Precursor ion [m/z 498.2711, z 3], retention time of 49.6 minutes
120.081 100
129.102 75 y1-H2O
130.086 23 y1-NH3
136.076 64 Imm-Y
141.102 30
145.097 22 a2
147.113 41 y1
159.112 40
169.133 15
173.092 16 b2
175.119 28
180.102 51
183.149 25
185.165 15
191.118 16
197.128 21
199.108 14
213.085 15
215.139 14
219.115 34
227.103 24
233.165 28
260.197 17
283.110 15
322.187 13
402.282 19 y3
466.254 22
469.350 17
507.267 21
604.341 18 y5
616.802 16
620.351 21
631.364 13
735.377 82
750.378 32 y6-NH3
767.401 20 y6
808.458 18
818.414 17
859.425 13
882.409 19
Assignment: ATPELTLYSDVRK
Est. probability: 0.90
Mods: none
Chemical formula: C66H109N17O22
Intensity explained: 30%
Bond coverage: 5 of 12
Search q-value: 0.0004
Observed mass: 1491.791 Da
Looks chimeric with: LM[Oxidation]DLNAFR/2 at m/z 498.25, with 175.119 y1, 322.187 y2, 507.267 y4, 620.351 y5, 735.377 y6, 882.409 y7

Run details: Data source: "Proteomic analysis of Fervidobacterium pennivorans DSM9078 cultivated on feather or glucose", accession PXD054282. The analysed material came from Fervidobacterium pennivorans DSM 9078. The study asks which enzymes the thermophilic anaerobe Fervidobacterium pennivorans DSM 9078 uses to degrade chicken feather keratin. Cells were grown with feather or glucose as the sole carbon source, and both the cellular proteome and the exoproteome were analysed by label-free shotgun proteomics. Experimental condition: strain: DSM 9078; genome: CP003260. The protease used was trypsin. The experiment used Orbitrap Exploris 480 as its mass spectrometer.